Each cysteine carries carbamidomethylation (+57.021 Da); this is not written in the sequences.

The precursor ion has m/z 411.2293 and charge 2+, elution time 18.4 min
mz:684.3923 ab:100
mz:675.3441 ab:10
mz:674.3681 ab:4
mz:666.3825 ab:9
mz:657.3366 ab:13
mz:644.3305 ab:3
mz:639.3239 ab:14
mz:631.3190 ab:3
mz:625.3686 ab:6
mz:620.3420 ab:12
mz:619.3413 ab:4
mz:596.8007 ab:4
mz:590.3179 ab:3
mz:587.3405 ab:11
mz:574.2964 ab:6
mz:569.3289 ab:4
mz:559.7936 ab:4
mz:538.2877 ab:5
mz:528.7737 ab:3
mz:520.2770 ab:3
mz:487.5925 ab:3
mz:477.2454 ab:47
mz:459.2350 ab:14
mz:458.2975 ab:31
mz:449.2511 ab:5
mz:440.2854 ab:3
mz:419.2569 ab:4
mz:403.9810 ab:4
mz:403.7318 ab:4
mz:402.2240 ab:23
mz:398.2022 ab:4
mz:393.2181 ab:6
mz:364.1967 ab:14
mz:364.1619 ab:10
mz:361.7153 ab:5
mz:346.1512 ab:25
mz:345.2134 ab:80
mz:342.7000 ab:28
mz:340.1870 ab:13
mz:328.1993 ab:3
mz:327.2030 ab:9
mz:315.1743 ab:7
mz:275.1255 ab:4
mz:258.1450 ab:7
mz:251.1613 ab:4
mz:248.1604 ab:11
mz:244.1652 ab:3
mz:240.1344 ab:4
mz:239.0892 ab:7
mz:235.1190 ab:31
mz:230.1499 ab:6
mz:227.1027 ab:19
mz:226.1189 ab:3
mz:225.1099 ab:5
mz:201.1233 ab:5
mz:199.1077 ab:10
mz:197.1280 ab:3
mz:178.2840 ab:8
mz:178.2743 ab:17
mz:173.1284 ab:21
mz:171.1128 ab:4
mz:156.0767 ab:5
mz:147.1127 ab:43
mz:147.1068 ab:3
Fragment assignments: y1 = 147.1127 | int PT-CO = 171.1128 | int PT = 199.1077 | int PE = 227.1027 | y2-H2O = 230.1499 | b2 = 235.1190 | y2 = 248.1604 | y3-H2O = 327.2030 | int PEL = 340.1870 | y6^2+ = 342.7000 | y3 = 345.2134 | b3-H2O = 346.1512 | b3 = 364.1619 | precursor-H2O^2+ = 402.2240 | y4-H2O = 440.2854 | a4 = 449.2511 | y4 = 458.2975 | b4-H2O = 459.2350 | b4 = 477.2454 | int PELPT = 538.2877 | y5-H2O = 569.3289 | b5 = 574.2964 | y5 = 587.3405 | b6-H2O = 657.3366 | y6-H2O = 666.3825 | b6 = 675.3441 | y6 = 684.3923
Leading candidate: HPELPTK
Conf.: confident
Alternatives: none in contention
Mods: none; Theoretical neutral mass: 820.4443 Da; Mass error: -0.3 ppm; Matched intensity: 72%; Cleavages seen: 6 of 6; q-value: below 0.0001; From protein: NEDD4-binding protein 2 (N4BP2, Q86UW6); Protein positions: 331-337; Neutral mass: 820.444 Da

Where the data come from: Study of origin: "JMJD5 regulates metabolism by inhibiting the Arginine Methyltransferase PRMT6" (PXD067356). Organisms in this study: Homo sapiens and Mus musculus. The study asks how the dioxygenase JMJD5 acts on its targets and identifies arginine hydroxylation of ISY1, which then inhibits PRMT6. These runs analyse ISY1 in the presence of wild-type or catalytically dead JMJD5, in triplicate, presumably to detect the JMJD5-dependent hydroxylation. PAC digest on HILIC beads (KingFisher) with trypsin; nanoLC on 25 cm Aurora C18 column, 70 min gradient; Orbitrap Fusion Lumos, DIA mode (45 windows). Experimental condition: genotype: JMJD5 catalytically dead mutant. Digestion of the proteins employed trypsin. Measured on Orbitrap Fusion Lumos (HCD).